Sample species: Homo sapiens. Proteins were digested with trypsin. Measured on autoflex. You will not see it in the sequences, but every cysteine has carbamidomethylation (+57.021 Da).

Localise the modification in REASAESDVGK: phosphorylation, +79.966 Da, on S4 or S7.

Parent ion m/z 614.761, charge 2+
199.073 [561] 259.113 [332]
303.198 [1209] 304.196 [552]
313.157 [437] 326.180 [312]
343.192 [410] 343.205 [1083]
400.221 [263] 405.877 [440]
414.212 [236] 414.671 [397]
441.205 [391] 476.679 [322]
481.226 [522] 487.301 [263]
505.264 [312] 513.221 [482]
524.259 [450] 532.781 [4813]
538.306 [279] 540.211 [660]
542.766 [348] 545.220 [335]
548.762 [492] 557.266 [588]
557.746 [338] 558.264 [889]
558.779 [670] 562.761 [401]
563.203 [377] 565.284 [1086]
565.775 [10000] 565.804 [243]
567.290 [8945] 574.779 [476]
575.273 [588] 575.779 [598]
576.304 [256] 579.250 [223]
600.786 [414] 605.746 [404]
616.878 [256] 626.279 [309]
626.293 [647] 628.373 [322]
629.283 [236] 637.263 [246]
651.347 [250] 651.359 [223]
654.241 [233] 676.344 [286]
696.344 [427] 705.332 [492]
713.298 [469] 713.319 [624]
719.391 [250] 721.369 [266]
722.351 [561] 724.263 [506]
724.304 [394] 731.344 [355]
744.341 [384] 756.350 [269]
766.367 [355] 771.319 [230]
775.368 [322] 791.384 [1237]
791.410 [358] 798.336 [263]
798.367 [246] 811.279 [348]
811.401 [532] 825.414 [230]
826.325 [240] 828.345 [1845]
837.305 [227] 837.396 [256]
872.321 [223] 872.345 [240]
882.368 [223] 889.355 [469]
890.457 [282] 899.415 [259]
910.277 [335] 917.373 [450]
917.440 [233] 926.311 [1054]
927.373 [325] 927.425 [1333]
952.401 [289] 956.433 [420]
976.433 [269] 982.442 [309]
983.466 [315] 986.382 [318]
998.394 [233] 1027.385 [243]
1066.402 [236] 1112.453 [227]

Modified at S4: REAS(+79.97)AESDVGK. Ion evidence (y5+ at 505.264, y7+ at 705.332 and b6+ at 724.263) fits S4, not S7.

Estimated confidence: firm
Assignments: {"303.198": "y3+", "505.264": "y5+", "705.332": "y7+", "872.345": "y8+", "724.263": "b6+", "811.279": "b7+", "926.311": "b8+", "400.221": "y4-H2O+", "626.293": "b6-H3PO4+", "713.319": "b7-H3PO4+", "828.345": "b8-H3PO4+", "414.671": "b8-H3PO4++", "927.425": "b9-H3PO4+", "565.775": "precursor-H3PO4++", "605.746": "precursor-H2O++"}